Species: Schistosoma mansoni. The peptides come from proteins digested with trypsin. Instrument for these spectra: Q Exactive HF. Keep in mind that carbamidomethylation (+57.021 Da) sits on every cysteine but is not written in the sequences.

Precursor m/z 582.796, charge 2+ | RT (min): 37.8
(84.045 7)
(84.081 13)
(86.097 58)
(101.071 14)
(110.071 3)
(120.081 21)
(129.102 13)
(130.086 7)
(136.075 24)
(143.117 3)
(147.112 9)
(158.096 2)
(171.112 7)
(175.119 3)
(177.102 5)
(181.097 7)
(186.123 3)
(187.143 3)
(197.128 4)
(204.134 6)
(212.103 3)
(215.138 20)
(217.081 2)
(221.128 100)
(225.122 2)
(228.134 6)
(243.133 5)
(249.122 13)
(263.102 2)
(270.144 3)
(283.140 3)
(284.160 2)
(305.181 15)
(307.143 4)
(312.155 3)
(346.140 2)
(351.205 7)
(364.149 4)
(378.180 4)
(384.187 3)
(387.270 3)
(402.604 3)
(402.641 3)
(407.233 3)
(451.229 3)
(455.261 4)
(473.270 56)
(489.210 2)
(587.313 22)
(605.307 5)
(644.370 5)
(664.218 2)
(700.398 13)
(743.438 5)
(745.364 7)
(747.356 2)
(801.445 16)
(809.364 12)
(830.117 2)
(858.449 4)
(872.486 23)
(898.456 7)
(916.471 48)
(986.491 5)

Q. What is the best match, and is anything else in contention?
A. TFDTINPATGK - secure, 99%

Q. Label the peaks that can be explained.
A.
147.112  y1
204.134  y2
305.181  y3
473.270  y5
587.313  y6
700.398  y7
801.445  y8
916.471  y9
249.122  b2
364.149  b3
129.102  y1-H2O
130.086  y1-NH3
186.123  y2-H2O
455.261  y5-H2O
228.134  y5-H2O²⁺
898.456  y9-H2O
346.140  b3-H2O
221.128  a2
187.143  internal TI-CO
197.128  internal TI-H2O
212.103  internal NP
215.138  internal TI
217.081  internal DT
263.102  internal FD
270.144  internal PAT
283.140  internal NPA
384.187  internal NPAT
84.081  immonium K-NH3
86.097  immonium L/I
120.081  immonium F
Likely interfering peptide: YQEVQEIVR [z=2] - y1 175.119, y3 387.270, y5 644.370, y6 743.438, y7 872.486